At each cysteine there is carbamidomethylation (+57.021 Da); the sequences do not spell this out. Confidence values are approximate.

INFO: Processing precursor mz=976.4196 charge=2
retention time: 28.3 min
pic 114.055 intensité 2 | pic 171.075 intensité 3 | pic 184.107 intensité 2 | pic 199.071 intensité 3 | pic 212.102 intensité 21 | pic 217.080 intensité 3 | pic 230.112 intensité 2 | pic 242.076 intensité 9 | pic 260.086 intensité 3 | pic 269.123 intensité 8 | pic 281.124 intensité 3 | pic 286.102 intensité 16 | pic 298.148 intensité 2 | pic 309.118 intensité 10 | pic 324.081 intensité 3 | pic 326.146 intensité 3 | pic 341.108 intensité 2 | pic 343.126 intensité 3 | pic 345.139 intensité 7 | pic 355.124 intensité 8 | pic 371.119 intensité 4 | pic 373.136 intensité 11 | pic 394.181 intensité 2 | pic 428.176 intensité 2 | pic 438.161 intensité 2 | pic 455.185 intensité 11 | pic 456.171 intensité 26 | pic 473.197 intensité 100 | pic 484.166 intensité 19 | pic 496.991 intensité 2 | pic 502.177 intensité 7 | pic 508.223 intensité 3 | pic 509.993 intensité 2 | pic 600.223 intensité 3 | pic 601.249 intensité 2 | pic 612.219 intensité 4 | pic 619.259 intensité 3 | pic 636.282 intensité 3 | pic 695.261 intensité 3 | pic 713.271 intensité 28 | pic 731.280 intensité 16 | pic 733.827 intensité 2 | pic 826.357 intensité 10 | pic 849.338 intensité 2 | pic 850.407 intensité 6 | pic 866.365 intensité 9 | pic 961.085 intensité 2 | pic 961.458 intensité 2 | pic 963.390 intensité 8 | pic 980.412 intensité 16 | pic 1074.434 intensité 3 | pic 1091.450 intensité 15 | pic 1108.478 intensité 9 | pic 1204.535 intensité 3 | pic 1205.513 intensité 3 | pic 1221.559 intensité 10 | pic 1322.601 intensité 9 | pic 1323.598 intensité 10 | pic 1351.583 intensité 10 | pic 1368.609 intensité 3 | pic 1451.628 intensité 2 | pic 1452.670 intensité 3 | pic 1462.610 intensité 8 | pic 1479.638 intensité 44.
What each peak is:
ion	m/z
b1+	114.055
b2+	171.075
internal-PN-CO	184.107
internal-SE-H2O	199.071
internal-PN	212.102
internal-SE	217.080
internal-QT	230.112
internal-GDS-H2O	242.076
internal-GDS	260.086
internal-PNG	269.123
b3+	286.102
internal-PNGG	326.146
a4+	345.139
b4-H2O+	355.124
b4+	373.136
internal-HQQ	394.181
y5-H2O+	455.185
y5-NH3+	456.171
y5+	473.197
b5-H2O+	484.166
b5+	502.177
internal-QNHQ	508.223
y6+	601.249
b6-H2O+	612.219
b7-H2O+	713.271
b7+	731.280
b8-H2O+	826.357
y8-NH3+	849.338
y8+	866.365
y9-NH3+	963.390
y9+	980.412
y10-NH3+	1091.450
y10+	1108.478
y11-NH3+	1204.535
b11-H2O+	1205.513
y11+	1221.559
y12+	1322.601
y12+ 13C	1323.598
b12+	1351.583
b13-NH3+	1462.610
b13+	1479.638
Best match: [Acetyl]-AGDSEQTLQNHQQPNGGE, very high, 99%
PTMs: acetylation on the N-terminus
Chemical formula: C77H118N26O34
Precursor mass error: -2.9 ppm
Source protein: Uridine-cytidine kinase 2 (UCK2, Q9BZX2)
Species: Homo sapiens

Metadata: The sample was taken from Homo sapiens. Method used for fragmentation: HCD.